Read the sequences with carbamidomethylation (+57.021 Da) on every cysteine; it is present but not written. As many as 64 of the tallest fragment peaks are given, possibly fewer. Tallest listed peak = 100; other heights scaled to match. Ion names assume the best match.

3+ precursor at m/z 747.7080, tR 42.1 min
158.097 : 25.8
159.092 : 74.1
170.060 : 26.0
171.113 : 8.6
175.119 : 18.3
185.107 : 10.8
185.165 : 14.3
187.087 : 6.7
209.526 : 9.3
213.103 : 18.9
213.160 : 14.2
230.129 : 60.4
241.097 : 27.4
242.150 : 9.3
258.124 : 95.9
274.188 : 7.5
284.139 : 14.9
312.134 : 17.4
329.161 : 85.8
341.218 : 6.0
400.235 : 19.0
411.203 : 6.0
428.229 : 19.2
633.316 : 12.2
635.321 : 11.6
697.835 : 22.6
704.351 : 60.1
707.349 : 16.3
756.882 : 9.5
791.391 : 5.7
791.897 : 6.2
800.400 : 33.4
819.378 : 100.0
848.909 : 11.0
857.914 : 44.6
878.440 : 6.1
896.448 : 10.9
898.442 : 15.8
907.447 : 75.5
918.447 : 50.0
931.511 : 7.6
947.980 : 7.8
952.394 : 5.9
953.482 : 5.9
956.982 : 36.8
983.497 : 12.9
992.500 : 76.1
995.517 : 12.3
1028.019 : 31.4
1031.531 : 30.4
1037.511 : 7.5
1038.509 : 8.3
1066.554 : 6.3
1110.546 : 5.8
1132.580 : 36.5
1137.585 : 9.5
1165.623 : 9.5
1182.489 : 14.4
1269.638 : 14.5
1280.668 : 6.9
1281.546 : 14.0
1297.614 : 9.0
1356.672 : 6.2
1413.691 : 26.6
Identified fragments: 175.119 [y1 +R], 274.188 [y2 +V], 633.316 [y5 +CAQ], 704.351 [y6 +A], 819.378 [y7 +N(deam)], 918.447 [y8 +V], 1031.531 [y9 +L], 1132.580 [y10 +T], 1269.638 [y11 +H], 635.321 [y11++], 1356.672 [y12 +S], 1413.691 [y13 +G], 707.349 [y13++], 756.882 [y14++ +V], 800.400 [y15++ +S], 857.914 [y16++ +D], 907.447 [y17++ +V], 956.982 [y18++ +V], 992.500 [y19++ +A], 1028.019 [y20++ +A], 258.124 [b2 +WA], 329.161 [b3 +A], 428.229 [b4 +V], 791.391 [y15-H2O++], 848.909 [y16-H2O++], 898.442 [y17-H2O++], 947.980 [y18-H2O++], 983.497 [y19-H2O++], 230.129 [a2], 400.235 [a4], 171.113 [internal AV], 185.165 [internal LV-CO], 213.160 [internal LV], 242.150 [internal AAV], 341.218 [internal AAVV], 159.092 [imm(W)], 791.897 [y15-H2O++ 13C]
Peptide call: WAAVVDSVGSHTLVN(deam)ACAQVR (very strong)
Mods: deamidation on N15
Theoretical neutral mass: 2240.1008 Da
Precursor error: +0.6 ppm
Share of listed intensity explained: 78%
Order not fixed by the main ion series: C17-Q19

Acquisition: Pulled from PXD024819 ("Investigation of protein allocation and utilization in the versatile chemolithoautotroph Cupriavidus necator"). Sample organism: Cupriavidus necator H16. The sample: strain: H16 (DSM 428); genome: GCA_000009285.2; material: whole cells; setting: chemostat steady state; medium: minimal medium, ammonium limitation (fructose carbon source); dilution rate: 0.25 per hour. Proteolytic enzyme: trypsin. These are HCD spectra acquired on Q Exactive HF.